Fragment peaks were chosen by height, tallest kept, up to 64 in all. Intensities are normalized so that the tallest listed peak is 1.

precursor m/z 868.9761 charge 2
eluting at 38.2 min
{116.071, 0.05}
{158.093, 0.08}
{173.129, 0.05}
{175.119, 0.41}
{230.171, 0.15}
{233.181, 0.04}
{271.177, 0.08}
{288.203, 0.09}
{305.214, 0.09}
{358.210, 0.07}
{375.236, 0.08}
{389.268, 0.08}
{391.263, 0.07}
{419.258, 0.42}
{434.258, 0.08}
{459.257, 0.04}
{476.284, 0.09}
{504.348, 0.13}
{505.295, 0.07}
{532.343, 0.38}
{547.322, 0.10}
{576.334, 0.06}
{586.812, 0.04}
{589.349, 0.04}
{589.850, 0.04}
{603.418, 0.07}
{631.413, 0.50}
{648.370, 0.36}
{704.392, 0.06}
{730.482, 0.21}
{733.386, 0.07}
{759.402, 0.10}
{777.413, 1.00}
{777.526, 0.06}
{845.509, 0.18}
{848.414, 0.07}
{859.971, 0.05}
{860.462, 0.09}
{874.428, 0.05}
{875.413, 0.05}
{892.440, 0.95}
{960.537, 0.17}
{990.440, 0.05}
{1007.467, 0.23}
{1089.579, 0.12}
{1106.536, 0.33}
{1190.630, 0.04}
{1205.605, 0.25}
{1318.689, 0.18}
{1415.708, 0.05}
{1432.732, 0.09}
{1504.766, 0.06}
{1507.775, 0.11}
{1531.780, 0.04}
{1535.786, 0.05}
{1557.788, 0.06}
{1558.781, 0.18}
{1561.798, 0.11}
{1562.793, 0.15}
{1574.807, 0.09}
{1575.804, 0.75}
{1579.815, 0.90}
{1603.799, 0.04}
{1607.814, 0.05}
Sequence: [+304.2071]-NLVVDDETATSLR
Certainty: 99%
Modifications: a TMTpro tag on the N-terminus; Calculated mass: 1735.9277 Da; Mass error: +5.7 ppm; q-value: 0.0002; Order taken from the database: none
Matched peaks: 158.093 = y_1-NH3; 175.119 = y_1; 271.177 = y_2-NH3; 288.203 = y_2; 305.214 = intact tag; 358.210 = y_3-NH3; 375.236 = y_3; 391.263 = a_1; 419.258 = b_1; 459.257 = y_4-NH3; 476.284 = y_4; 504.348 = a_2; 532.343 = b_2; 547.322 = y_5; 603.418 = a_3; 631.413 = b_3; 648.370 = y_6; 730.482 = b_4; 759.402 = y_7-H2O; 777.413 = y_7; 845.509 = b_5; 859.971 = precursor-H2O^2; 860.462 = precursor-NH3^2; 874.428 = y_8-H2O; 875.413 = y_8-NH3; 892.440 = y_8; 960.537 = b_6; 990.440 = y_9-NH3; 1007.467 = y_9; 1089.579 = b_7; 1106.536 = y_10; 1190.630 = b_8; 1205.605 = y_11; 1318.689 = y_12

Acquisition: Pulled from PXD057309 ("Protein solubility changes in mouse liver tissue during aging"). Material from Mus musculus was analysed. Recorded for this sample: run type: fraction series; material: liver; fraction: 22. Protease used: trypsin. Mass spectrometer Orbitrap Exploris 480, fragmentation HCD.